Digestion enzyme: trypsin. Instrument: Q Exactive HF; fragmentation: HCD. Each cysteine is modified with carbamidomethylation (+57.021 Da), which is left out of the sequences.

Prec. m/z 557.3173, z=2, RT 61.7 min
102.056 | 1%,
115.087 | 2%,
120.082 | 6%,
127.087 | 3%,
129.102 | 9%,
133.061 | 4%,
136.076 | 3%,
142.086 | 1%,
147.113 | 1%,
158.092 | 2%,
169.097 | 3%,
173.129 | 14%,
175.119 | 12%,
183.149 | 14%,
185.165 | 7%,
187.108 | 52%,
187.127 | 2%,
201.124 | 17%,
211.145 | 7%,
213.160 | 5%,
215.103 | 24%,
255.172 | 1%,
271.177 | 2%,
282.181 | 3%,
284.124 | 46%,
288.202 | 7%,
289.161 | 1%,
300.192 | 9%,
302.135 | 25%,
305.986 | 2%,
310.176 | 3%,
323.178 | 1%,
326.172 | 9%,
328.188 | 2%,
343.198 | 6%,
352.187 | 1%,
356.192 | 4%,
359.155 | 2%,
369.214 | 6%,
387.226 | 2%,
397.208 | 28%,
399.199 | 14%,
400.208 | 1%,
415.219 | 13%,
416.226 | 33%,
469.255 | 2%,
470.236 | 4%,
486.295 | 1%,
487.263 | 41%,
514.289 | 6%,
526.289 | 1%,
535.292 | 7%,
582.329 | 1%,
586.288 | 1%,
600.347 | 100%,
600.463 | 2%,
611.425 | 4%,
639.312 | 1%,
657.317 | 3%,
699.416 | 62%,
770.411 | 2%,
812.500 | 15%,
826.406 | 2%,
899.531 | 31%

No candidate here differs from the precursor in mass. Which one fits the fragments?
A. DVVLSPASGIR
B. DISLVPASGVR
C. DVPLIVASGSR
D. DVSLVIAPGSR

Candidate D. How many b and y ions does each candidate match? 6 for A, 2 for B, 3 for C and 11 for D.

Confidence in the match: 0.99
Identified fragments: 158.09 = y1-NH3; 169.10 = int AP; 173.13 = int SL-CO; 175.12 = y1; 185.17 = int LV-CO; 187.11 = a2; 201.12 = int SL; 213.16 = int LV; 215.10 = b2; 282.18 = int IAP; 284.12 = b3-H2O; 300.19 = int VSL; 302.14 = b3; 387.23 = a4; 397.21 = b4-H2O; 399.20 = y4-NH3; 415.22 = b4; 416.23 = y4; 469.26 = y5-H2O; 470.24 = y5-NH3; 486.30 = a5; 487.26 = y5; 514.29 = b5; 600.35 = y6; 699.42 = y7; 812.50 = y8; 899.53 = y9